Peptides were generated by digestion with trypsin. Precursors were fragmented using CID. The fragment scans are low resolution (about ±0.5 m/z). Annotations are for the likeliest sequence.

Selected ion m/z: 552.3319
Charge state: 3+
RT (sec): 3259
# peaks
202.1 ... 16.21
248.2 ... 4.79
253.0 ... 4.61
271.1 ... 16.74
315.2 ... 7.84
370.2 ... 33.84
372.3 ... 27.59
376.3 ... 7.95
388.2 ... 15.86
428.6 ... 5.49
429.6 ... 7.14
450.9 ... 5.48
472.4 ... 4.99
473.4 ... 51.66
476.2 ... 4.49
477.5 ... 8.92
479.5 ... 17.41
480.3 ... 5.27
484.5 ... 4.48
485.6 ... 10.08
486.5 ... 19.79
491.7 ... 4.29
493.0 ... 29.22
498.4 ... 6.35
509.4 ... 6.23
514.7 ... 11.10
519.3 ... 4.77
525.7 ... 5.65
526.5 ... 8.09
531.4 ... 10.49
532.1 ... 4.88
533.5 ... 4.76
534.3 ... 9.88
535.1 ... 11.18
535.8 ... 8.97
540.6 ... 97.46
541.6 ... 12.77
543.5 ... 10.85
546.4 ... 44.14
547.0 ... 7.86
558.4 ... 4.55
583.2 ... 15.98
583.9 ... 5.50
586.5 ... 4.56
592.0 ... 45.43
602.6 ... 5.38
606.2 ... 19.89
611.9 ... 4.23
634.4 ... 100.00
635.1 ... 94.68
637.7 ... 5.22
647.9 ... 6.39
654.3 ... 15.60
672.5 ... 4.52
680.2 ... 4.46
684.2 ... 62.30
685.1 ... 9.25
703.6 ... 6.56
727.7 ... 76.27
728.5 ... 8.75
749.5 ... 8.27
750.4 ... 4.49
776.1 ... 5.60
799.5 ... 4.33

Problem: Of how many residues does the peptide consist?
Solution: Residues: 13.

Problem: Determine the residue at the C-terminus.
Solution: Lysine [K].

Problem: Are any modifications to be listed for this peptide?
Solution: Yes, this peptide carries a TMT 6/10/11-plex tag on K13.

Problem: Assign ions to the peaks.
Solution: 202.1 [b(2)]; 370.2 [b(4)-18]; 372.3 [y(4)^2]; 376.3 [y(1)]; 388.2 [b(4)]; 473.4 [y(2)]; 485.6 [y(11)^3]; 493.0 [y(6)^2]; 514.7 [y(12)^3]; 546.4 [precursor-18^3]; 558.4 [b(6)]; 592.0 [b(11)^2]; 606.2 [y(8)^2]; 634.4 [y(9)^2]; 684.2 [y(10)^2]; 727.7 [y(11)^2]; 799.5 [b(8)]

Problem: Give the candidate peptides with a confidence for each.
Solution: NSSVGLIQLNRPK[TMT6plex]
P(correct): 0.99

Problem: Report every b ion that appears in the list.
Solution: b2, b4, b6, b8 and b11.

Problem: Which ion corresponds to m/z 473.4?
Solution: m/z 473.4 is labelled y(2), which refers to the last 2 residues (PK), charge 1+.

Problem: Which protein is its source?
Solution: Enoyl-CoA hydratase, mitochondrial (Echs1, Q8BH95), residues 44 to 56 (not unique: other genes encoding it, 1).

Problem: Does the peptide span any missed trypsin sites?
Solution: No missed cleavages.